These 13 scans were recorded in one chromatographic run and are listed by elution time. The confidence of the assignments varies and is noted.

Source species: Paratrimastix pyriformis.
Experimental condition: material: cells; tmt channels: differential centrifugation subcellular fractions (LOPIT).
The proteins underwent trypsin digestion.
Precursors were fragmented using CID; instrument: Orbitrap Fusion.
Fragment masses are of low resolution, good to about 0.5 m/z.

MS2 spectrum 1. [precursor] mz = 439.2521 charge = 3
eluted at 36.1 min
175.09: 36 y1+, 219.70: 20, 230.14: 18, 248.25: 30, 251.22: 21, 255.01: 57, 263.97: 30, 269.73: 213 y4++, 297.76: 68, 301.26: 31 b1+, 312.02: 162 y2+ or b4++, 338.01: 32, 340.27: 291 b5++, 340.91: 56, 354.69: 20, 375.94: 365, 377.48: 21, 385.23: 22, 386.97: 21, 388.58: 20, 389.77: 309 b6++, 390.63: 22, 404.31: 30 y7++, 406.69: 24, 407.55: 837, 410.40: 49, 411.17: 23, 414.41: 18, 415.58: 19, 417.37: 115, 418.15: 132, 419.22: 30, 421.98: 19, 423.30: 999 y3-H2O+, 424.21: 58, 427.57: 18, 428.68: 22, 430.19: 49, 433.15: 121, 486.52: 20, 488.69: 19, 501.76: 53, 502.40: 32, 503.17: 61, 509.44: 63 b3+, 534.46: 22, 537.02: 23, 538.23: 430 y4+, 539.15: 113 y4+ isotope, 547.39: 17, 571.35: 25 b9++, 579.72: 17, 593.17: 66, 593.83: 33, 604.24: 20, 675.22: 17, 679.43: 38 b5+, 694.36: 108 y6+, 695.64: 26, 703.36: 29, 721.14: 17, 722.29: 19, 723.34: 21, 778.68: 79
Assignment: [TMT6plex]-AHALGVPQ[Deamidated]HR (95%)
Precursor mass error: -1.1 ppm | Taxon: Paratrimastix pyriformis

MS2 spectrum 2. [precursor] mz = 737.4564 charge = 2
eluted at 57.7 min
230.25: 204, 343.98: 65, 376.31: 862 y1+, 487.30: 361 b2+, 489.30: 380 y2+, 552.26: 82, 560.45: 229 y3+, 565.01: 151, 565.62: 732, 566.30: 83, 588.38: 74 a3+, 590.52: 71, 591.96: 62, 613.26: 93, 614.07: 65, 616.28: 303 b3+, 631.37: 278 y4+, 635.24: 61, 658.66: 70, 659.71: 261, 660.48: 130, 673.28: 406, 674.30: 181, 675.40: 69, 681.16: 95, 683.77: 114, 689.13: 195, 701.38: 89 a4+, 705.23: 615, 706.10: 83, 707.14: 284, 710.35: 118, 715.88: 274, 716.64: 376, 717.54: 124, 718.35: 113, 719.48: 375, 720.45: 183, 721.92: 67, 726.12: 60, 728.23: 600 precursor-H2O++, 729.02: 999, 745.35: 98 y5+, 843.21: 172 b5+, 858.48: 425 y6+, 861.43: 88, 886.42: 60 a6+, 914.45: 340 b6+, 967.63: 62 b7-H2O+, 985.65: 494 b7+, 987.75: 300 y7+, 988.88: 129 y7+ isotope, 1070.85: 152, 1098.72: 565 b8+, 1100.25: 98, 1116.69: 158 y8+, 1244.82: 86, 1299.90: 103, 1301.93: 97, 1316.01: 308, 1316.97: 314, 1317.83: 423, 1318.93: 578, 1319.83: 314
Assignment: K[TMT6plex]EEINAAIK[TMT6plex] (98%)
Precursor mass error: +1.0 ppm | Taxon: Paratrimastix pyriformis

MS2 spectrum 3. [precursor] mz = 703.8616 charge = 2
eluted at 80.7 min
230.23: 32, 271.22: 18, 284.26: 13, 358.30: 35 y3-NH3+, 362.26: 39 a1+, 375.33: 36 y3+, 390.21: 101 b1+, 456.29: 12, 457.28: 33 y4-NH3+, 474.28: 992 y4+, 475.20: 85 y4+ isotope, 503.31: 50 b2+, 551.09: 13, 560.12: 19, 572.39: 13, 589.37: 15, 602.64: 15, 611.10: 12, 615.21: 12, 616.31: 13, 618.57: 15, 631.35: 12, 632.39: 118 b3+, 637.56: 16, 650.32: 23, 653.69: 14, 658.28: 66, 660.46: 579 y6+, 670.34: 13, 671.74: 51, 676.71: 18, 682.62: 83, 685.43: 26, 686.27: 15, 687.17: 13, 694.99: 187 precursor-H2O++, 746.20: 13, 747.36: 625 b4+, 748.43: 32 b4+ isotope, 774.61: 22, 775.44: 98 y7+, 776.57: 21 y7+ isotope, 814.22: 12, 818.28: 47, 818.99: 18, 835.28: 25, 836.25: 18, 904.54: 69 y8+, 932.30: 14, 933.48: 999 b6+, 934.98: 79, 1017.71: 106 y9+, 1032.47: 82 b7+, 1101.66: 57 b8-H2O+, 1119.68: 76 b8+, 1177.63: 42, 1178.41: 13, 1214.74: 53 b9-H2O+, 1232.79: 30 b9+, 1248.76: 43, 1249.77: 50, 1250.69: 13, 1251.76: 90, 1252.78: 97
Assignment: [TMT6plex]-C[Carbamidomethyl]LEDADVSIR (99%)
Precursor mass error: +0.9 ppm | Taxon: Paratrimastix pyriformis

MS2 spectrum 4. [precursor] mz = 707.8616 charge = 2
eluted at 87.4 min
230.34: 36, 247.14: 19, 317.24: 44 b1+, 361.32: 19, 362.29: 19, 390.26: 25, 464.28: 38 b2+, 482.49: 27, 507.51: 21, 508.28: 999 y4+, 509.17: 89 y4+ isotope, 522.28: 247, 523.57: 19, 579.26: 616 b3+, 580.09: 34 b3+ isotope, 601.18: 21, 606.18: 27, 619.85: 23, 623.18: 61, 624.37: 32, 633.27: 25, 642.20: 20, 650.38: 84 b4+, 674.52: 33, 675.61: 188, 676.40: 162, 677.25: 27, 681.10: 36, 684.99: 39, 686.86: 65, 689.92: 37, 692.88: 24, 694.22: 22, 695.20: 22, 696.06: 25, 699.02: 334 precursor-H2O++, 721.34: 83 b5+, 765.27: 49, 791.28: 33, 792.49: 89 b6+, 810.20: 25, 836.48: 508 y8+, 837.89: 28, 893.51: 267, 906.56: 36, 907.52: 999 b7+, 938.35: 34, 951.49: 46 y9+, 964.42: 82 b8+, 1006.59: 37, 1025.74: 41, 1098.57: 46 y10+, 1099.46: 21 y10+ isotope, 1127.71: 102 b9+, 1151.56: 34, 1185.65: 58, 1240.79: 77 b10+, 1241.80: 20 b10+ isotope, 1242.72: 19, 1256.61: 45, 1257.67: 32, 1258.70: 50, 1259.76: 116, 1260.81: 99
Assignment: [TMT6plex]-SFDAAAN[Deamidated]GYIR (99%)
Precursor mass error: -0.3 ppm | Taxon: Paratrimastix pyriformis

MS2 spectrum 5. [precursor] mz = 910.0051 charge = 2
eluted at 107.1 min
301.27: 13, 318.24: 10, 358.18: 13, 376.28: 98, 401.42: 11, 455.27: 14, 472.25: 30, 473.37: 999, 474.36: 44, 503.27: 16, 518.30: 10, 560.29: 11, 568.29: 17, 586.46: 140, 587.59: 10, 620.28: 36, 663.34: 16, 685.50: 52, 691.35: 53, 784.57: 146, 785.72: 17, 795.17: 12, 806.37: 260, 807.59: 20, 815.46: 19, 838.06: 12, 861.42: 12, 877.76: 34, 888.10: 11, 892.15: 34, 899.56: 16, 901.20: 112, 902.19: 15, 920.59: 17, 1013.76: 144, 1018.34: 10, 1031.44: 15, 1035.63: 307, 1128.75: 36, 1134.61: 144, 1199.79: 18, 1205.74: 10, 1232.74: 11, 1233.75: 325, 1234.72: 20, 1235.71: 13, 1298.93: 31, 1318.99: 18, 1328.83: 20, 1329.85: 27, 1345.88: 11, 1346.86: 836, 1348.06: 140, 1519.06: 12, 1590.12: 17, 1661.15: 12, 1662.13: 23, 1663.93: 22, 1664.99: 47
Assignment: no reliable match

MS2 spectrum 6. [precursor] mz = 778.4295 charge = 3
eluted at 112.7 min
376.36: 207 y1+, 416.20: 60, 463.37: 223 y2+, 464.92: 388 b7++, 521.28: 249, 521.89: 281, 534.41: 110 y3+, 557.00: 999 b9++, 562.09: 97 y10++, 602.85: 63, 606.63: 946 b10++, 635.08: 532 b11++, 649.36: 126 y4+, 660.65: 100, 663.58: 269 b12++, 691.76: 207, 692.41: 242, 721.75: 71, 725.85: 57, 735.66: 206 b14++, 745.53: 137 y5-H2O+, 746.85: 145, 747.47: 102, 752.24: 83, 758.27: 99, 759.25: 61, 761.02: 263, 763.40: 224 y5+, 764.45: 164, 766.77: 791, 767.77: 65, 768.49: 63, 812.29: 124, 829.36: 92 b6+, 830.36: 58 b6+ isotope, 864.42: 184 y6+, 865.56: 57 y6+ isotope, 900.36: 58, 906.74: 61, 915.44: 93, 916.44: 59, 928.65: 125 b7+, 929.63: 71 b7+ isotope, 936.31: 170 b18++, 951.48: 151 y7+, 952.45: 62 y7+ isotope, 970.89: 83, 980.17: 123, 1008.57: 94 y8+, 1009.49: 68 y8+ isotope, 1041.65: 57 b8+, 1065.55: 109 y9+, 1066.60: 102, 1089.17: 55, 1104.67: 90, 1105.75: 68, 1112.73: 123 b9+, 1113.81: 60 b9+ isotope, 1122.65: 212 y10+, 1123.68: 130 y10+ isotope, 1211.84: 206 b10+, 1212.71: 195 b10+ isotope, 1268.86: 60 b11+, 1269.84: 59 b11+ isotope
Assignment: [TMT6plex]-TQ[Deamidated]GIQAVLAVGGGSTNDASK[TMT6plex] (50%) or [TMT6plex]-TQGIQ[Deamidated]AVLAVGGGSTNDASK[TMT6plex] (50%)
Too few site-determining ions to place the modification firmly.
Taxon: Paratrimastix pyriformis

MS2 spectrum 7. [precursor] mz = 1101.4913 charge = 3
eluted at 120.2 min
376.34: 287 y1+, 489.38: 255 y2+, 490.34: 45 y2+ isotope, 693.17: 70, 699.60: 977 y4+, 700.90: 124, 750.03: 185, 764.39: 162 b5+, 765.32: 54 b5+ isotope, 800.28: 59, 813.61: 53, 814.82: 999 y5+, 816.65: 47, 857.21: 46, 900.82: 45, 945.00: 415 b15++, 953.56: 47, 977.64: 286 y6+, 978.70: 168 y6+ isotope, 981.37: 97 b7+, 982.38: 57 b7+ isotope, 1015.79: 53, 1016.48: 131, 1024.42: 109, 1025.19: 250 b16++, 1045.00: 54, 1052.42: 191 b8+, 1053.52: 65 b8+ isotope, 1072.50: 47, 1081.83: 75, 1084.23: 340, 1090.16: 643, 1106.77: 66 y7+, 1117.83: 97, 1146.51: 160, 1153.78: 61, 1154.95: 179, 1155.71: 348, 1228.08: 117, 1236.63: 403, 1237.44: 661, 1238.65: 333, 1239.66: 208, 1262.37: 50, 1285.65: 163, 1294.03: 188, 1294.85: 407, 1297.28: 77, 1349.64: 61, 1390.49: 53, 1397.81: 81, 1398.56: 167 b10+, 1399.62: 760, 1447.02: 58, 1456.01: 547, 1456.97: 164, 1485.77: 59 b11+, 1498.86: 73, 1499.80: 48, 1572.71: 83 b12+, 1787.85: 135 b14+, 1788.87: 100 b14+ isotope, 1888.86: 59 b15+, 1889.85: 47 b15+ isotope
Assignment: [TMT6plex]-DC[Carbamidomethyl]STAGC[Carbamidomethyl]AWC[Carbamidomethyl]SSSQTC[Carbamidomethyl]M[Oxidation]EYDPILK[TMT6plex] as its M+1 isotope (90%)
Taxon: Paratrimastix pyriformis

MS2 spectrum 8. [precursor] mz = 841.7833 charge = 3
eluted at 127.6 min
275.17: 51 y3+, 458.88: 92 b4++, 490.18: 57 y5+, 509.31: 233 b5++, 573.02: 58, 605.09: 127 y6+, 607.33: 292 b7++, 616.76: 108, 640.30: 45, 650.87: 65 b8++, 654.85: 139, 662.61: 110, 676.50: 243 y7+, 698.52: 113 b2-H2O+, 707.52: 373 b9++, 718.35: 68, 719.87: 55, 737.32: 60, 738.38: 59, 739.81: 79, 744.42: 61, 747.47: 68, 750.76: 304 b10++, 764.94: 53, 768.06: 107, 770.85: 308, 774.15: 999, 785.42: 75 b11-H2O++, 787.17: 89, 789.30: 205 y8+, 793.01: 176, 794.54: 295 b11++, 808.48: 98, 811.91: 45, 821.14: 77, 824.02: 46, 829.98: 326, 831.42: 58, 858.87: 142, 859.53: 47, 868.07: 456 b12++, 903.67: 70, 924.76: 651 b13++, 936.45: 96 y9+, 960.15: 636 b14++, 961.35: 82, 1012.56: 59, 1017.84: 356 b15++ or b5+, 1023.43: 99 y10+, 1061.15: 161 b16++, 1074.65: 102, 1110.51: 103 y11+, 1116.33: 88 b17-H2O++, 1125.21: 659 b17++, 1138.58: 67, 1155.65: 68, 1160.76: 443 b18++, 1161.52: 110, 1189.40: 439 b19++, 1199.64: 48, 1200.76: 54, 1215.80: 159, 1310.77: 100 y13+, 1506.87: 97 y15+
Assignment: [TMT6plex]-K[TMT6plex]EEATPVSLSSFLADSQAGQ (99%)
Precursor mass error: +0.4 ppm | Taxon: Paratrimastix pyriformis

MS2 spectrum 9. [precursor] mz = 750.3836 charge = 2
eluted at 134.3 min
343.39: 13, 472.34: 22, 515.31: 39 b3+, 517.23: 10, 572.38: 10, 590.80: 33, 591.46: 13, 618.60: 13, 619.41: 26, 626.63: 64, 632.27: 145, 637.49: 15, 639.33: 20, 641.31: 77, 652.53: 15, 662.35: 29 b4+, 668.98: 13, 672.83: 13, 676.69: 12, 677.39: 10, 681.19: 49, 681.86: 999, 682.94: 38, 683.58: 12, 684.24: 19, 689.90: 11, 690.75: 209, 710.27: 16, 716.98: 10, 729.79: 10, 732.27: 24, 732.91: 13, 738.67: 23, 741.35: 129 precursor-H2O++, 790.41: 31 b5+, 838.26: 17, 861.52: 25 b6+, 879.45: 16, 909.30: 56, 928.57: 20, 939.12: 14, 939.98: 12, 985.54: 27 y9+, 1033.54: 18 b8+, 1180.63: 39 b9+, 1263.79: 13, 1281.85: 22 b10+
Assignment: [TMT6plex]-DAVFQAGDFTVT (90%)
Precursor mass error: +1.3 ppm | Taxon: Paratrimastix pyriformis

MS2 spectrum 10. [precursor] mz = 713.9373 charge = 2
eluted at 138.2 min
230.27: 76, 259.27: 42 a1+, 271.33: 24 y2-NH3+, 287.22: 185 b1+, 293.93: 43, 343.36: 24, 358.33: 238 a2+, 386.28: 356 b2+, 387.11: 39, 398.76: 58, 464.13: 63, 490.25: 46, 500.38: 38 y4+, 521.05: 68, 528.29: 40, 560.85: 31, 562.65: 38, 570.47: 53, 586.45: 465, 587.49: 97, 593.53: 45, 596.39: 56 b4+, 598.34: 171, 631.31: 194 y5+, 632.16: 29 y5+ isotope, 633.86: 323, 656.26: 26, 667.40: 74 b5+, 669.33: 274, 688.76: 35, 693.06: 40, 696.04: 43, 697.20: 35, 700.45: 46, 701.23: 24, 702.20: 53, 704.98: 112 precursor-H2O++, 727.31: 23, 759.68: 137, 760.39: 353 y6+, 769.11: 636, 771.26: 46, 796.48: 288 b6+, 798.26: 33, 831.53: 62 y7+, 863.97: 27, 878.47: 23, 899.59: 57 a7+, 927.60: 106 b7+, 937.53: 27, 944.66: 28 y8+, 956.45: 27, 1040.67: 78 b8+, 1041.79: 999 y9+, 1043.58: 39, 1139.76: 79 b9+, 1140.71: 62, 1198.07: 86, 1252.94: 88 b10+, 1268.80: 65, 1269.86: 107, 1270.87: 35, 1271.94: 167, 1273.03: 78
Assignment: [TMT6plex]-GVPLAEMLVLR (99%)
Precursor mass error: +1.4 ppm | Taxon: Paratrimastix pyriformis

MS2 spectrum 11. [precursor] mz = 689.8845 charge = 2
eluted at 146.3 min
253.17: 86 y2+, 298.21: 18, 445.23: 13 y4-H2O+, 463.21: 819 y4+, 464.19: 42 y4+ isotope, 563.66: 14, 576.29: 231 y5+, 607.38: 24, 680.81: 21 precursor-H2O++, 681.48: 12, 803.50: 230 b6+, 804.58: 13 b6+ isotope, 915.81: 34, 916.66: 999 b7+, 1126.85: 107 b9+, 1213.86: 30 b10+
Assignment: [TMT6plex]-FGANAILPISM[Oxidation] (90%)
Precursor mass error: +1.1 ppm | Taxon: Paratrimastix pyriformis

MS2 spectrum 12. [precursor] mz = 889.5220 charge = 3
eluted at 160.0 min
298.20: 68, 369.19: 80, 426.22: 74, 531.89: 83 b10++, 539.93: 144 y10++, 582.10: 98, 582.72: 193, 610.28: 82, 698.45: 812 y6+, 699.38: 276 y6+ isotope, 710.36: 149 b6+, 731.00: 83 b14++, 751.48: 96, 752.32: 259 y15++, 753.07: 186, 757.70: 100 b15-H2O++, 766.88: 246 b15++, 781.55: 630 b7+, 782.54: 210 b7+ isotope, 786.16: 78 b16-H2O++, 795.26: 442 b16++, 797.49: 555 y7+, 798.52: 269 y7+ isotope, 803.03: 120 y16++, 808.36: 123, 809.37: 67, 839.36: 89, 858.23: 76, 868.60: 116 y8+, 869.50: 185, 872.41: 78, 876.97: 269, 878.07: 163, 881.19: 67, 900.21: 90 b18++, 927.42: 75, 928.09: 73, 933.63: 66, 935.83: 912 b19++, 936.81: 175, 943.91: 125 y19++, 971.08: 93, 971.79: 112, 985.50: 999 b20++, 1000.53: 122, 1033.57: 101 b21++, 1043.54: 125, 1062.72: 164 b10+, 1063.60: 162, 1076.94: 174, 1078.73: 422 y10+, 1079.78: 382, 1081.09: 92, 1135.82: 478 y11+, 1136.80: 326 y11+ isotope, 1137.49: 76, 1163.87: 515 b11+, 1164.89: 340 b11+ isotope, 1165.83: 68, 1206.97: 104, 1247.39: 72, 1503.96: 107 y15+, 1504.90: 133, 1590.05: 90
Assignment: [TMT6plex]-PAGAALAPLATPAEAGPLAVPLELAR (90%)
Precursor mass error: +2.7 ppm | Taxon: Paratrimastix pyriformis

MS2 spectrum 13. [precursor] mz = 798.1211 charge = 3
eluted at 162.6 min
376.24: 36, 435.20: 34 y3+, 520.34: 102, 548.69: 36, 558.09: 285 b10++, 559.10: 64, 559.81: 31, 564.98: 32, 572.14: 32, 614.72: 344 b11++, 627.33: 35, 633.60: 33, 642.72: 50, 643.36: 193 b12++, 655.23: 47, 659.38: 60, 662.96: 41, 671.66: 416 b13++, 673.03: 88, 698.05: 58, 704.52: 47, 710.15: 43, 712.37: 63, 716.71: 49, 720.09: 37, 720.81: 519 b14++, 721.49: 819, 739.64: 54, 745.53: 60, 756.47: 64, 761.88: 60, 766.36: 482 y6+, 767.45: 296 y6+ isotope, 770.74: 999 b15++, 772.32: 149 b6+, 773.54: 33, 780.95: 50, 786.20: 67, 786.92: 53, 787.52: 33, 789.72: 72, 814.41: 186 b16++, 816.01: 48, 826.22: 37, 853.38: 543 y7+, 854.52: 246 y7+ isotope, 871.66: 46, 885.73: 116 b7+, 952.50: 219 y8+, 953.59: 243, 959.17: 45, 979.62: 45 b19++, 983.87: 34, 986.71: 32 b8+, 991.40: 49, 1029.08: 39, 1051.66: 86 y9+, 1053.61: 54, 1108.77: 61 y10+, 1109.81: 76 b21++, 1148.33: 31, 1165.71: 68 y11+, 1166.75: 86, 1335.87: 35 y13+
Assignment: [TMT6plex]-SAN[Deamidated]GVILTAGLGGVVSPAYFLR (90%)
Precursor mass error: +2.1 ppm | Taxon: Paratrimastix pyriformis